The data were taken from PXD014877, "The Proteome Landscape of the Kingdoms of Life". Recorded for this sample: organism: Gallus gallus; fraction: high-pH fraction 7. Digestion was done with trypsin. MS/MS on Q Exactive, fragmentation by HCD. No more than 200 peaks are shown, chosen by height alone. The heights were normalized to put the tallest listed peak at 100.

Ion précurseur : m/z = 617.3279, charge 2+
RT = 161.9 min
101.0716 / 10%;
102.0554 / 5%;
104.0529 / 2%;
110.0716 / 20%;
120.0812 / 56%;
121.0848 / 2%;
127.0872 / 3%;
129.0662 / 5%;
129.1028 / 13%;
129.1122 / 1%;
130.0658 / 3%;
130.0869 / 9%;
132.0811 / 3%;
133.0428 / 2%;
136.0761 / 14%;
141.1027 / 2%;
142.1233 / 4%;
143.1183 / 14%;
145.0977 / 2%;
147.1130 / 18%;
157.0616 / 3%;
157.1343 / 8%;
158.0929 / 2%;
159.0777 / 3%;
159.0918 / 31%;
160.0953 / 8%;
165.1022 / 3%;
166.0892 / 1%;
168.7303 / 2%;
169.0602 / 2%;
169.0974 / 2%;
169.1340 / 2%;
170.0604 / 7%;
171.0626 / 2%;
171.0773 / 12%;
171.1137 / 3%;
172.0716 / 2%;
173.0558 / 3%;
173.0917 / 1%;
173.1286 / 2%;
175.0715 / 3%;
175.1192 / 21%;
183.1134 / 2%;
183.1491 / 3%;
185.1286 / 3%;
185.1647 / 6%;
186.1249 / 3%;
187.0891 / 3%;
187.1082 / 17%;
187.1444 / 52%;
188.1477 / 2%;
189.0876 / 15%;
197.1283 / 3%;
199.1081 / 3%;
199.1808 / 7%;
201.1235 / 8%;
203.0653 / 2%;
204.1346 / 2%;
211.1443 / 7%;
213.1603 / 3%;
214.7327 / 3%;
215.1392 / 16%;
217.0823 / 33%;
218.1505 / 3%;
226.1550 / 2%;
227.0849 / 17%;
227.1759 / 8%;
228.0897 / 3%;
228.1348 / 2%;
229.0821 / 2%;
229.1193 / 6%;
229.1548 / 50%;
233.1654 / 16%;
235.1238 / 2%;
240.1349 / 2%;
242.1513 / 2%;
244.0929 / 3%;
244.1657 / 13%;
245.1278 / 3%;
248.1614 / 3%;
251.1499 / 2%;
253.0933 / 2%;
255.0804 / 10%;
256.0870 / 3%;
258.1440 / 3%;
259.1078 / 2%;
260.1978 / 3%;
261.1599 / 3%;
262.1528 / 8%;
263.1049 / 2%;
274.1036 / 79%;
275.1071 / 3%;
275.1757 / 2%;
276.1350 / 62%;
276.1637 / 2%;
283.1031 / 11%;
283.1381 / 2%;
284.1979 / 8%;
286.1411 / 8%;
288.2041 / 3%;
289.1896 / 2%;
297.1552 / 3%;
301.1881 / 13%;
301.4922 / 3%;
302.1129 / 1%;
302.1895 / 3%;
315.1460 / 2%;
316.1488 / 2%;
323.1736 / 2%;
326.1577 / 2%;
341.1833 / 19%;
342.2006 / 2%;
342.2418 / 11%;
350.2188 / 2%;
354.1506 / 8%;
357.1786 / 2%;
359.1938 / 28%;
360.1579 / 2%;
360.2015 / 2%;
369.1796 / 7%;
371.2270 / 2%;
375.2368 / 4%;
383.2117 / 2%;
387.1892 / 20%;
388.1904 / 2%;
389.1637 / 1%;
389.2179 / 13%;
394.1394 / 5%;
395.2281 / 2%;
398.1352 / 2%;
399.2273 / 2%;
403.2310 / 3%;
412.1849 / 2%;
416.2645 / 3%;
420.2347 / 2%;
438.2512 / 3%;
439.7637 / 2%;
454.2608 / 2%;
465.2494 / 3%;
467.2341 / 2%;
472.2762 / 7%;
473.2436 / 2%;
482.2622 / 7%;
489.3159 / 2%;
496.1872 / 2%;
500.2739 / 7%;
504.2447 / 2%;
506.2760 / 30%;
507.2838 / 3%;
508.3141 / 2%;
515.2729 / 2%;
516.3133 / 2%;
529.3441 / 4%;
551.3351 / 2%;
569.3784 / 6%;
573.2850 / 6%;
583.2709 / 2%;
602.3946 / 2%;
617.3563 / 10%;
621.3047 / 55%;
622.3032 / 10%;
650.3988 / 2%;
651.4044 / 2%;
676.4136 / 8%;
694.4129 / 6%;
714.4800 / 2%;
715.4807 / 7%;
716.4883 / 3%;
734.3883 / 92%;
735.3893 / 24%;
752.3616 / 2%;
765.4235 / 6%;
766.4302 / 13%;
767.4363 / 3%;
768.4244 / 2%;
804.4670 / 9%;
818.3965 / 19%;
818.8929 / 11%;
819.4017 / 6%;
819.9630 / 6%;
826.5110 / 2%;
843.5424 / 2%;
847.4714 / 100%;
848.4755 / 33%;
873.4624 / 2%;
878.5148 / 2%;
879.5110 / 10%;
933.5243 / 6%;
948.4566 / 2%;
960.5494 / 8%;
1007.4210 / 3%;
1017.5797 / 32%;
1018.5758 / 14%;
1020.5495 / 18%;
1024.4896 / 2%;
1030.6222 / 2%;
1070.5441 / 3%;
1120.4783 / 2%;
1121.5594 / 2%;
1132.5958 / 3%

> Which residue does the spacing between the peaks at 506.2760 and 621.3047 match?
A difference of 115.0287 is observed; it matches aspartate (D), residue mass 115.0269.

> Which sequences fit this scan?
TDGLLIDMISR
Reliability: 99%
Next best: none

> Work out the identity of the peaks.
m/z 847.4714: y7
m/z 734.3883: y6
m/z 274.1036: b3
m/z 621.3047: y5
m/z 848.4755: y7 iso1
m/z 217.0823: b2
m/z 1017.5797: y9
m/z 506.2760: y4
m/z 359.1938: a4
m/z 735.3893: y6 iso1
m/z 175.1192: y1
m/z 387.1892: b4
m/z 189.0876: a2
m/z 1018.5758: y9 iso1
m/z 622.3032: y5 iso1
m/z 284.1979: int(GLL)
m/z 262.1528: y2
m/z 286.1411: int(DGL)
m/z 960.5494: y8
m/z 482.2622: b5-H2O
m/z 500.2739: b5
m/z 369.1796: b4-H2O
m/z 472.2762: a5
m/z 375.2368: y3
m/z 507.2838: y4 iso1
m/z 1132.5958: y10
m/z 275.1071: b3 iso1
m/z 245.1278: y2-NH3
m/z 342.2006: int(LID)
m/z 399.2273: int(DGLL)
m/z 360.1579: int(IDM)
m/z 104.0529: immonium M
m/z 158.0929: y1-NH3
m/z 473.2436: int(LIDM)
m/z 388.1904: b4 iso1
m/z 129.1122: immonium R

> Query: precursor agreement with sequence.
Expected m/z 617.3290; deviation -1.8 ppm.